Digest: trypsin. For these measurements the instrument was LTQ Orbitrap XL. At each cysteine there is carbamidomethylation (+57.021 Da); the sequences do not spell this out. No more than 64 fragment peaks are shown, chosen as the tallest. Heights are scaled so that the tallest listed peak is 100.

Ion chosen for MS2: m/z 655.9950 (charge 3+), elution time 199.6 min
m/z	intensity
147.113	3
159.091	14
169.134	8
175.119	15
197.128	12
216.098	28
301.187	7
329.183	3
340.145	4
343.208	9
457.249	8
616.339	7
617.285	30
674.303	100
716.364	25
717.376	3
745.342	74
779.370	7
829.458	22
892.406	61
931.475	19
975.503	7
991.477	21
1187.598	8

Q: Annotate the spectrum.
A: 175.119 is y1+ +R, 343.208 is y3+ +PA, 457.249 is y4+ +N, 617.285 is y5+ +C, 674.303 is y6+ +G, 745.342 is y7+ +A, 892.406 is y8+ +F, 991.477 is y9+ +V, 1187.598 is y11+ +PV, 216.098 is b3+ +SGA, 329.183 is b4+ +I, 779.370 is b7+ +WYT, 975.503 is b9+ +PV, 301.187 is a4+, 169.134 is internal PV-CO, 197.128 is internal PV, 159.091 is immonium W

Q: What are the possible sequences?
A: SGAIWYTPVVFAGCNPAR
ID confidence: confident, 99%